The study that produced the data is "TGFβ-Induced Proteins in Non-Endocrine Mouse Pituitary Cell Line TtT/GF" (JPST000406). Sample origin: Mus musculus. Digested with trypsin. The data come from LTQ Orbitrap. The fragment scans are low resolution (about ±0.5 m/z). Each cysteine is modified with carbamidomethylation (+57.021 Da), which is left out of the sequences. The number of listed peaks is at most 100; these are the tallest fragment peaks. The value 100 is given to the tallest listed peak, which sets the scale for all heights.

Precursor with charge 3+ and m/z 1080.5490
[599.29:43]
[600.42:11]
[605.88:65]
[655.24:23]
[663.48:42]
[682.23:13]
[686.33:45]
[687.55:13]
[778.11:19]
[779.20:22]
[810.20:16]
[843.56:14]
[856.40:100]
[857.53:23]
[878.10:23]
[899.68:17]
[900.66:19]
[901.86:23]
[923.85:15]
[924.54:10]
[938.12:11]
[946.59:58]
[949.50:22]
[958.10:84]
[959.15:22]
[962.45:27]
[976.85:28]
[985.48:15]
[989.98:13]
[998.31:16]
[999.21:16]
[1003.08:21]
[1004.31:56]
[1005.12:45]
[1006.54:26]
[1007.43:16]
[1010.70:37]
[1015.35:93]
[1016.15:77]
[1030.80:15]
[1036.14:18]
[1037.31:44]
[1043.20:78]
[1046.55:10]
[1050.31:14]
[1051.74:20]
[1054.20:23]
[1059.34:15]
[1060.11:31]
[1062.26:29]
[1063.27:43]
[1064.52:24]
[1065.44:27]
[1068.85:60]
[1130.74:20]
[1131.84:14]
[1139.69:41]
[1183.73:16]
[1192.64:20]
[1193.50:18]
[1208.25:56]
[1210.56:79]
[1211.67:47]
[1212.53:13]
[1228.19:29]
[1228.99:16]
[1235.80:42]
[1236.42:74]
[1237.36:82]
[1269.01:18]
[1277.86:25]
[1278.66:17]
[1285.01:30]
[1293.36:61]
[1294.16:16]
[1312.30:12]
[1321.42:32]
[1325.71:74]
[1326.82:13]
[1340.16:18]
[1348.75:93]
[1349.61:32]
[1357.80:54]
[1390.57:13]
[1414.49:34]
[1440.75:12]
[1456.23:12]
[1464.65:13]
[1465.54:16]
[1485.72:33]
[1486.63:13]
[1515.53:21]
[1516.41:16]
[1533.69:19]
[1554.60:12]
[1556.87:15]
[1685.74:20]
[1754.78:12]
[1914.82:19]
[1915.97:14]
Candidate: no reliable match
Precursor neutral mass: 3238.625 Da